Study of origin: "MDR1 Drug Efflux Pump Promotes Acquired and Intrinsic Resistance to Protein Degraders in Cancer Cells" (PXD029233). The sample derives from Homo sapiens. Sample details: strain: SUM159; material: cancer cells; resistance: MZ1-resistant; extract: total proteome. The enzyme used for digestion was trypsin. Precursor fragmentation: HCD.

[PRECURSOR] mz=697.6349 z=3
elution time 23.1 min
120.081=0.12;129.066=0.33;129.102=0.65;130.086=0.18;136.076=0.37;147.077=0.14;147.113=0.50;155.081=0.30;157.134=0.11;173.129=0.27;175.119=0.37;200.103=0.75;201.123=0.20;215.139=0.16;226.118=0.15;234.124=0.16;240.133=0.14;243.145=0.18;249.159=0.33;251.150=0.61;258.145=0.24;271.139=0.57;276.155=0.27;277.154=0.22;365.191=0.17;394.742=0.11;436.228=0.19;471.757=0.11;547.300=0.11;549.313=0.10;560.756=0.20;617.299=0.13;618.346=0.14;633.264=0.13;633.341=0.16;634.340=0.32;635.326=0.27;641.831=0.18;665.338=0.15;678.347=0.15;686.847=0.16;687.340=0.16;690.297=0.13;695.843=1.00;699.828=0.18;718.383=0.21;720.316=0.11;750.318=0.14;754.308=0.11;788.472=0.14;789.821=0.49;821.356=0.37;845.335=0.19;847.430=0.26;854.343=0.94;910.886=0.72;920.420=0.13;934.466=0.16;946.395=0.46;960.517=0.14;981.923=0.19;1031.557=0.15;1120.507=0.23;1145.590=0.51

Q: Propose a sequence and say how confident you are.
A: GAAAIEAEDREEEEGEEEK
Conf.: fairly high

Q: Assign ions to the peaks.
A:
854.343 → y14^2+
200.103 → b3
910.886 → y15^2+
129.102 → y1-18
271.139 → b4
147.113 → y1
789.821 → y13^2+
129.066 → b2
276.155 → y2
258.145 → y2-18
845.335 → y14-18^2+
981.923 → y17^2+
243.145 → a4
130.086 → y1-17
754.308 → y12^2+
Further peaks fit a co-eluting peptide: LHNAIEGGTQLSR/2 at m/z 698.37, with y1 175.119, b2 251.150, b3 365.191, b4 436.228, b5 549.313, y7 718.383, y8 847.430, y11 1145.590